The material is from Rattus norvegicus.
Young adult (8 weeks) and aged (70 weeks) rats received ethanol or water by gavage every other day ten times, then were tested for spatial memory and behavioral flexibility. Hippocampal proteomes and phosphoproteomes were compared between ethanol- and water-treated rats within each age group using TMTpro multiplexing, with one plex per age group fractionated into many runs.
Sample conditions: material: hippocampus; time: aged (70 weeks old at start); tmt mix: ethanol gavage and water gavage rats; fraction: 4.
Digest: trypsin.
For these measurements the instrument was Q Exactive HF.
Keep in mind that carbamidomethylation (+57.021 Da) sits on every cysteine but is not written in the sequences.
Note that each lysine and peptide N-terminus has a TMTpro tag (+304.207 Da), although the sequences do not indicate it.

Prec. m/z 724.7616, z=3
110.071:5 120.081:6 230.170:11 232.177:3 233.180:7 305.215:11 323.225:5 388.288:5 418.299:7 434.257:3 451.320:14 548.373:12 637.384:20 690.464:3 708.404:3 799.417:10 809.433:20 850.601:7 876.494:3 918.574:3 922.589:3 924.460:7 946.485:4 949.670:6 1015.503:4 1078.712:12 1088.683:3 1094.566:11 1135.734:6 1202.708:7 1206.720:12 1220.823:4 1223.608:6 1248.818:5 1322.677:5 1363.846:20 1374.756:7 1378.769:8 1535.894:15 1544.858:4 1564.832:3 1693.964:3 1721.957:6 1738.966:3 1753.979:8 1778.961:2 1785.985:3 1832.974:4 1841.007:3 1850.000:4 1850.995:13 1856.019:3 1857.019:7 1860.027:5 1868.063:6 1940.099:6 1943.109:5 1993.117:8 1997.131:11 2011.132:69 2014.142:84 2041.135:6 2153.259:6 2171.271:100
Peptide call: LKVEGLDGDGEK (confident)
Chemical formula: C77[13C]21H165N17[15N]6O30; Explained intensity: 27%; Bond coverage: 9 of 11; From protein: Alpha-2-macroglobulin receptor-associated protein (Lrpap1, Q99068); Protein's organism: Rattus norvegicus
Assigned peaks:
  451.32 y1
  637.38 y3
  809.43 y5
  924.46 y6
  1094.57 y8
  1223.61 y9
  1322.68 y10
  418.30 b1
  850.60 b2
  949.67 b3
  1078.71 b4
  1135.73 b5
  1248.82 b6
  1363.85 b7
  1535.89 b9
  1721.96 b11
  1220.82 a6
  1693.96 a11
  305.22 whole tag